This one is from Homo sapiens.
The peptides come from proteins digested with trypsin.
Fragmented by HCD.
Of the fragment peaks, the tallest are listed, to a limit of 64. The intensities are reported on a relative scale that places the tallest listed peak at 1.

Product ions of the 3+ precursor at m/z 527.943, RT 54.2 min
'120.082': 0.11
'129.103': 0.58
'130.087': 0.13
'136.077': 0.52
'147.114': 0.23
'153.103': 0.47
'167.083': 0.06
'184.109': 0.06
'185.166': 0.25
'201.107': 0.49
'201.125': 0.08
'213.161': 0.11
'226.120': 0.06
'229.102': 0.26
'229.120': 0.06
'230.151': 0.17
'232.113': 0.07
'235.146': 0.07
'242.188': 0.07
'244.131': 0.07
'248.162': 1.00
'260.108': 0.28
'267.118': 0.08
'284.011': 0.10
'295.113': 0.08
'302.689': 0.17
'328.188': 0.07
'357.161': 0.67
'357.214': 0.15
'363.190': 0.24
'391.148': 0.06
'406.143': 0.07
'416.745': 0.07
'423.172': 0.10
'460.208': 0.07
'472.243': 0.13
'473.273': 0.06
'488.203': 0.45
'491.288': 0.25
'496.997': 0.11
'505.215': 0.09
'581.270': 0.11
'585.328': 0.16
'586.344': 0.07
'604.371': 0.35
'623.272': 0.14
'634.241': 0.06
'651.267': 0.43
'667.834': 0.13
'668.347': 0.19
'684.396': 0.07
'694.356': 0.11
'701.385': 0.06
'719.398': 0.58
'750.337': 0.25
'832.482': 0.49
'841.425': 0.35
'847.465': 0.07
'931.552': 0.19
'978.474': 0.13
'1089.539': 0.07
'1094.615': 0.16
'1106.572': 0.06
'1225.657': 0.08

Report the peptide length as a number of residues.
A total of 13 residues.

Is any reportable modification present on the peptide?
No modification to report.

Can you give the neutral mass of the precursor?
1580.807 Da, obtained as 3 × (m/z − 1.00728).

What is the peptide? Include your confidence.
{"PMQMYVLDIKDTK": 0.99}

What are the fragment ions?
129.103: y1-H2O, 130.087: y1-NH3, 136.077: imm(Y), 147.114: y1, 185.166: int VL-CO, 201.107: a2, 201.125: int LD-CO, 213.161: int VL, 229.102: b2, 229.120: int LD, 230.151: y2-H2O, 232.113: int MQ-CO, 242.188: int IK, 244.131: int KD, 248.162: y2, 260.108: int MQ, 267.118: int MY-CO, 295.113: int MY, 302.689: y5^2, 328.188: int VLD, 357.161: b3, 357.214: int DIK, 363.190: y3, 391.148: int MQM, 416.745: y7^2, 423.172: int QMY, 460.208: a4, 472.243: int DIKD, 473.273: y4-H2O, 488.203: b4, 491.288: y4, 604.371: y5, 623.272: a5, 634.241: b5-NH3, 651.267: b5, 667.834: b11^2, 701.385: y6-H2O, 719.398: y6, 750.337: b6, 832.482: y7, 931.552: y8, 1094.615: y9, 1225.657: y10

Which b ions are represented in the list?
b2, b3, b4, b5, b6 and b11.